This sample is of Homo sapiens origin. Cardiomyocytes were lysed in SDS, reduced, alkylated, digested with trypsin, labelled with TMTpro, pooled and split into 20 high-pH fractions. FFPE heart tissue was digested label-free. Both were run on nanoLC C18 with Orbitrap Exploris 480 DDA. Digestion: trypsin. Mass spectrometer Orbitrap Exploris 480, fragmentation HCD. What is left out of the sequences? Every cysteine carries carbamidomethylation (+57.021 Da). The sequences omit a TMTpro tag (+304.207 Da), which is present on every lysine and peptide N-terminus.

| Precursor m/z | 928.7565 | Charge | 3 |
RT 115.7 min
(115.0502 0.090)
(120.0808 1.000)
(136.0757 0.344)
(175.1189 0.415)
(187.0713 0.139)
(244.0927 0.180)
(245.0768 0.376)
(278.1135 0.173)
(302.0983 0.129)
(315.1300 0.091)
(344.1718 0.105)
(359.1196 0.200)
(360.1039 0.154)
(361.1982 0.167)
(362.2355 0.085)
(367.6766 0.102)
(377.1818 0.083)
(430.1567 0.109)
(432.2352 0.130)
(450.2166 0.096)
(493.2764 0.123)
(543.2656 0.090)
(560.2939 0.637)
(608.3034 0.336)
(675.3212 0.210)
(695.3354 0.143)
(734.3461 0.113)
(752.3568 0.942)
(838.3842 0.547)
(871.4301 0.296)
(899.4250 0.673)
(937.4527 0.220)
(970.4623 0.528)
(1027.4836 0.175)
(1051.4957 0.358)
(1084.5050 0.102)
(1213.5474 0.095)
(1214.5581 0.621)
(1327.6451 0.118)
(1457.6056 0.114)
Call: GMDSGFAGGEDEIYNVYDQAWR (0.99)
Modified residues: only the fixed ones; Molecular formula: C116[13C]7H175N29[15N]2O41S; Source protein: SNW domain-containing protein 1 (SNW1, Q13573); Position in protein: 417-438; Taxon: Homo sapiens; Order not shown by the fragments: D11-E12
Peak assignments: 120.08: imm. F, 752.36: b5, 899.43: b6, 560.29: y4, 1214.56: y9, 838.38: y6, 970.46: b7, 175.12: y1, 245.08: internal ED, 1051.50: y8, 136.08: imm. Y, 608.30: b3, 871.43: a6, 937.45: y7, 675.32: y5, 359.12: internal GGED, 244.09: internal DQ, 1027.48: b8, 278.11: internal YN, 361.20: y2, 695.34: b4, 187.07: internal GE, 432.24: y3, 302.10: internal GED, 493.28: b2, 1327.65: y10, 1457.61: b12, 734.35: b5-H2O, 344.17: y2-NH3, 1084.51: b9, 1213.55: b10, 315.13: internal DQA, 543.27: y4-NH3, 115.05: internal GG, 362.24: b1, 377.18: internal YNV